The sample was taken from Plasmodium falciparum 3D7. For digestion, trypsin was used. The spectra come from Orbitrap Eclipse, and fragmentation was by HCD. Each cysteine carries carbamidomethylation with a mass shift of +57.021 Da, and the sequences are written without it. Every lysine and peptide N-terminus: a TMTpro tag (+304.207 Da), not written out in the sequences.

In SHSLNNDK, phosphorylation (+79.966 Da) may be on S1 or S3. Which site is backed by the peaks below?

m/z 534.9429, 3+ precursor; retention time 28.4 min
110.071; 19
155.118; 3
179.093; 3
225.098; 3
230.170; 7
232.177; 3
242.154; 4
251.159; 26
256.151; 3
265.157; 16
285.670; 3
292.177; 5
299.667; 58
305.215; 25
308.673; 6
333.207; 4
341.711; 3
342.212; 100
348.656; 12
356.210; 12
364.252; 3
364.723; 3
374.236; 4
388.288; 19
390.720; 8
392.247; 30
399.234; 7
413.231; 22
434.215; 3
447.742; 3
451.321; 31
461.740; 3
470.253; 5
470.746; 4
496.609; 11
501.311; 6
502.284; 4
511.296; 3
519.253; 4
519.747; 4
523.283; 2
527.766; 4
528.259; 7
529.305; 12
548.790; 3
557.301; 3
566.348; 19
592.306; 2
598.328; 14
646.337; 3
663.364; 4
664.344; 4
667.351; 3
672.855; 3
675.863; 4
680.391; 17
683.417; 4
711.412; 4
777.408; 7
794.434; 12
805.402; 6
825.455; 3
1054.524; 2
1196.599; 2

A fit to b2++ at 265.157, b1 at 392.247 and b2 at 529.305 is obtained with S3 and not with S1. The modification sits at S3, so the peptide is SHS[+79.9663]LNNDK.

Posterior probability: 99%
Peak assignments: H immonium (110.071); b2-H2O++ (256.151); b2++ (265.157); b3-H3PO4++ (299.667); cleaved tag (305.215); b3++ (348.656); b4-H3PO4++ (356.210); a1 (364.252); b1 (392.247); b5-H3PO4++ (413.231); y1 (451.321); b6-H3PO4++ (470.253); a2 (501.311); prec-H3PO4+++ (502.284); b2-H2O (511.296); b7-H3PO4++ (527.766); b2 (529.305); y7-H3PO4++ (557.301); y2 (566.348); b3-H3PO4 (598.328); y3-NH3 (663.364); y3 (680.391); b4-H3PO4 (711.412); y4-NH3 (777.408); y4 (794.434); b5-H3PO4 (825.455); b7-H3PO4 (1054.524)